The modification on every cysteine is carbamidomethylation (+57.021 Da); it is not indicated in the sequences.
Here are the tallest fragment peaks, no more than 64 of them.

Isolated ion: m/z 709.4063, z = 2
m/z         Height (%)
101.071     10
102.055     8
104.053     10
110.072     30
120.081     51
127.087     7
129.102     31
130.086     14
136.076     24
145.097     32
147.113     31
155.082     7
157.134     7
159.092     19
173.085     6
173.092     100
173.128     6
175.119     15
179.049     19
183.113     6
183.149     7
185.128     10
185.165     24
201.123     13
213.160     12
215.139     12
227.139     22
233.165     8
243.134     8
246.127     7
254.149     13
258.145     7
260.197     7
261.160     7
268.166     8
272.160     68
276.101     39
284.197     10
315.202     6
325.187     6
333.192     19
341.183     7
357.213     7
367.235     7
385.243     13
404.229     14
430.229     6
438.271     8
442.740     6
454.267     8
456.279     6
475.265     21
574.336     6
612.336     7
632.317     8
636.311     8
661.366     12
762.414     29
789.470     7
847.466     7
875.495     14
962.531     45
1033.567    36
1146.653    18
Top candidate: TAVLASITSVAAWK
Posterior probability: 0.99
Mods: none
Precursor error: +0.3 ppm
Neutral mass: 1416.798 Da
Order taken from the database: T1-A2
Peak assignments: 129.10 (y_1-H2O), 130.09 (y_1-NH3), 145.10 (a_2), 147.11 (y_1), 155.08 (b_2-H2O), 157.13 (int. LA-CO), 159.09 (Imm-W), 173.09 (b_2), 173.13 (int. SI-CO), 183.11 (int. SI-H2O), 185.13 (int. LA), 185.17 (int. VL-CO), 201.12 (int. SI), 213.16 (int. VL), 215.14 (int. IT), 254.15 (b_3-H2O), 258.15 (int. SVA), 272.16 (b_3), 284.20 (int. AVL), 333.19 (y_2), 367.24 (b_4-H2O), 385.24 (b_4), 404.23 (y_3), 438.27 (b_5-H2O), 456.28 (b_5), 475.27 (y_4), 574.34 (y_5), 661.37 (y_6), 762.41 (y_7), 875.50 (y_8), 962.53 (y_9), 1033.57 (y_10), 1146.65 (y_11)

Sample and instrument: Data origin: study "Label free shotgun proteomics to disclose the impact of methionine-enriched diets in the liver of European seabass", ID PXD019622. The sample derives from Dicentrarchus labrax. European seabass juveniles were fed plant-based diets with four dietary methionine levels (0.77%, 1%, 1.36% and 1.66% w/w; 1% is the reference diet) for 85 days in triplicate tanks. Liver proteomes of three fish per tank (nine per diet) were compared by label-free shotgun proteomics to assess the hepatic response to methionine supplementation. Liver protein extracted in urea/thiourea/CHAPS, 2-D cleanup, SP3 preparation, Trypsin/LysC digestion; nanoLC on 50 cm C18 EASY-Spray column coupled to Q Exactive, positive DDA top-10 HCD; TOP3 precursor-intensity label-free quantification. Recorded for this sample: material: liver; time: 85 days of feeding. The protein sample was treated with trypsin for digestion. Spectra from Q Exactive.